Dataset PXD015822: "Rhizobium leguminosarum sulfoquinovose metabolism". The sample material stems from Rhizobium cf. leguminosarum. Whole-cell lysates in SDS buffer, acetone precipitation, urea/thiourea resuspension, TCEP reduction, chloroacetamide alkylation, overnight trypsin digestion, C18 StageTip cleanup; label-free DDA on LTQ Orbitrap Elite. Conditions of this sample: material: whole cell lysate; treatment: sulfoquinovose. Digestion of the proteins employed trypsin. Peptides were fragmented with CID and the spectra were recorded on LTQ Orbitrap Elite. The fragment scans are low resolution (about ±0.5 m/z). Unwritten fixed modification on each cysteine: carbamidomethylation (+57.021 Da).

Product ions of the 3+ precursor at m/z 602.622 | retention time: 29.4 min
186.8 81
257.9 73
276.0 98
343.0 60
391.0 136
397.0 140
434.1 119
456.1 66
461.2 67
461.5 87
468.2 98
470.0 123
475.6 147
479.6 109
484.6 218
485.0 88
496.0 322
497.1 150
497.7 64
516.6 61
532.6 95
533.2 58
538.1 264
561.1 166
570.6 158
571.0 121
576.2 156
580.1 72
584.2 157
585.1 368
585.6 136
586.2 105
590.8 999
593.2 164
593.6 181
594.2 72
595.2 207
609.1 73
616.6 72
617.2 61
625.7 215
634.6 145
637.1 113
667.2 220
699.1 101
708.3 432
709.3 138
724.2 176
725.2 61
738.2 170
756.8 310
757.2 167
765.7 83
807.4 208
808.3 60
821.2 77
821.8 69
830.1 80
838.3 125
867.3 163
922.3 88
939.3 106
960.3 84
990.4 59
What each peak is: 276.0 y2, 391.0 y3, 434.1 b9++, 461.2 y8-H2O++, 470.0 y8++, 475.6 b10-H2O++, 484.6 b10++, 538.1 y4 or b6, 576.2 b12-H2O++, 585.1 b12++, 625.7 b13-H2O++ or y11-H2O++, 634.6 y11++ or b13++, 637.1 y5, 667.2 b7, 708.3 b14++, 724.2 y6, 725.2 y6 M+1, 738.2 b8, 756.8 b15-H2O++, 765.7 b15++, 830.1 b16++, 838.3 y7, 867.3 b9, 922.3 y8-NH3, 939.3 y8
Rank 1: GGPKPTEAETNSVFDEK, firm, 99%
Elemental formula: C77H120N20O30 | Matched intensity: 44% | Backbone bonds with an ion: 9 of 16 | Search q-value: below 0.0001 | Observed mass: 1804.844 Da | Order taken from the database: G1-E7, V13-F14